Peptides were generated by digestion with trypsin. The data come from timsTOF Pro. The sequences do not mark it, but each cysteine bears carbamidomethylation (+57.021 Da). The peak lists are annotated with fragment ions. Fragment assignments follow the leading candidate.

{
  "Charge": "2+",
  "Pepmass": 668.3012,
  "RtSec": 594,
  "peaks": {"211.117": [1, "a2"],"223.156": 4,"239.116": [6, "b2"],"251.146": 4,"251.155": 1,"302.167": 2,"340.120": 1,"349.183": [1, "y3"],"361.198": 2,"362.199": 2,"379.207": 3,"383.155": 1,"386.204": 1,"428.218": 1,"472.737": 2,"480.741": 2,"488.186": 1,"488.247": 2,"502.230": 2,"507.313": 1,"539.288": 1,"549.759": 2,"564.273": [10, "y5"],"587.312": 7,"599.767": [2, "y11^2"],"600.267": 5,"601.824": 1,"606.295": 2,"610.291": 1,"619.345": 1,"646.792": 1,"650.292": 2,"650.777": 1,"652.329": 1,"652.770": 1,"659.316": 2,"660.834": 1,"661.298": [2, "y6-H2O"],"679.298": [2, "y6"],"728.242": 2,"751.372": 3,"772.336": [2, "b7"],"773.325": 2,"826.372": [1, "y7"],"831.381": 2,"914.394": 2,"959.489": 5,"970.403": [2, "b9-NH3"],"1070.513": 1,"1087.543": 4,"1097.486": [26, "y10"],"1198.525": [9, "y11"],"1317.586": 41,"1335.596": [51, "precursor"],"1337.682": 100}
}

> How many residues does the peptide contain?
Peptide length = 12 residues.

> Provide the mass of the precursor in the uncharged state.
Taking the proton mass 1.00728 off the m/z and then multiplying by 2 gives 1334.588 Da.

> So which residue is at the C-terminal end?
R (arginine).

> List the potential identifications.
1. HTPSSFN[Deamidated]SQSSR: 0.99

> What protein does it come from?
Nitroreductase domain-containing protein (BruAb2_0725, Q577Q3), residues 39 to 50.

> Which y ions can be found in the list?
y3, y5, y6, y7, y10 and y11.